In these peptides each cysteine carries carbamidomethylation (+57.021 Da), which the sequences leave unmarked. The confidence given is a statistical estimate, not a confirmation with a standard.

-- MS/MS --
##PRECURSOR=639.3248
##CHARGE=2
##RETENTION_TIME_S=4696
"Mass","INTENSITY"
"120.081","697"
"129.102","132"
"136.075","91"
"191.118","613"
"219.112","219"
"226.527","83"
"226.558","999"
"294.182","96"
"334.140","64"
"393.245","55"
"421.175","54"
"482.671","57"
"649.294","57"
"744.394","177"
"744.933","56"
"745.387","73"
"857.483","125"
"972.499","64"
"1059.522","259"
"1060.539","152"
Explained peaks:
| m/z | ion |
|---|---|
| 294.18 | y2 |
| 393.25 | y3 |
| 744.39 | y6 |
| 857.48 | y7 |
| 972.50 | y8 |
| 1059.52 | y9 |
| 219.11 | b2 |
| 421.18 | b4 |
| 129.10 | y1-H2O |
| 191.12 | a2 |
| 120.08 | imm(F) |
| 136.08 | imm(Y) |
Putative IDs:
* AFSDISTYVFK: 99%
PTMs: none
Formula: C61H88N12O18
Calculated mass: 1276.6340 Da
Mass error: +0.9 ppm
Cleavages seen: 6 of 10
Source protein: Metal-dependent carboxypeptidase (SAMN02745226_00632, A0A1M7S860)
Location: 43-53
Species: Fervidobacterium gondwanense
Order taken from the database: A1-F2, S6-Y8, F10-K11

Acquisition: The sample comes from Fervidobacterium gondwanense DSM 13020. The proteins were cleaved with trypsin. MS used: Orbitrap Exploris 480.